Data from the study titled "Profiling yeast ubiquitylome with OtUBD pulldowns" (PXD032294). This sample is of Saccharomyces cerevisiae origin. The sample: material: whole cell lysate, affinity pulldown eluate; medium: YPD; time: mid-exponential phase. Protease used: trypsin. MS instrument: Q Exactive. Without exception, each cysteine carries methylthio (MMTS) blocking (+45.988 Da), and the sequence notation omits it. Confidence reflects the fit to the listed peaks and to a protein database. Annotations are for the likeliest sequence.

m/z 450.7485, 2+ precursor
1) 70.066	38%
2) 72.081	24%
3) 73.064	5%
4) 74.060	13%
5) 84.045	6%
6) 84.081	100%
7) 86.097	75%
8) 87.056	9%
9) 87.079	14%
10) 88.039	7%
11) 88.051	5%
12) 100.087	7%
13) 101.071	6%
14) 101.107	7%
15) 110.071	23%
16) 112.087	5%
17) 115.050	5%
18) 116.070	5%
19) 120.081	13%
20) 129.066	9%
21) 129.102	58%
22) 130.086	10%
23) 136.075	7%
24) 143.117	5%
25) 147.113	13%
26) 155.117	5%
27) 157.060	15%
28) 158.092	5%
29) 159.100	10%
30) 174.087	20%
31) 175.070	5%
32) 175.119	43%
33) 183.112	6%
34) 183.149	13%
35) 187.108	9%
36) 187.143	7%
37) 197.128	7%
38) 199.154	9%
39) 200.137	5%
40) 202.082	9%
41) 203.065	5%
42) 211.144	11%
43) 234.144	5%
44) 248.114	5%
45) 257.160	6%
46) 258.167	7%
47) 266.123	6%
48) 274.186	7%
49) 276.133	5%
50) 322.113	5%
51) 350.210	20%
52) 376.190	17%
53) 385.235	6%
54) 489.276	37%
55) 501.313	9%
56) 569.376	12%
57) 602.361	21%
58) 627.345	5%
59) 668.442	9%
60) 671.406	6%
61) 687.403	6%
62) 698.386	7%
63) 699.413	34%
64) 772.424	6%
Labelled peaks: 86.097 = immonium L/I; 175.119 = y1; 70.066 = immonium P; 489.276 = y4; 699.413 = y6; 602.361 = y5; 174.087 = a2; 350.210 = y6++; 376.190 = y3; 87.056 = a1; 202.082 = b2; 158.092 = y1-NH3; 112.087 = immonium R-NH3
Peptide call: NSPLLSNR
P(correct): 0.99
Close rivals: nothing close
Error: -0.0 ppm; Intensity explained: 37%; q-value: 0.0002; Residues whose order the peaks leave open: N1-S2, S6-N7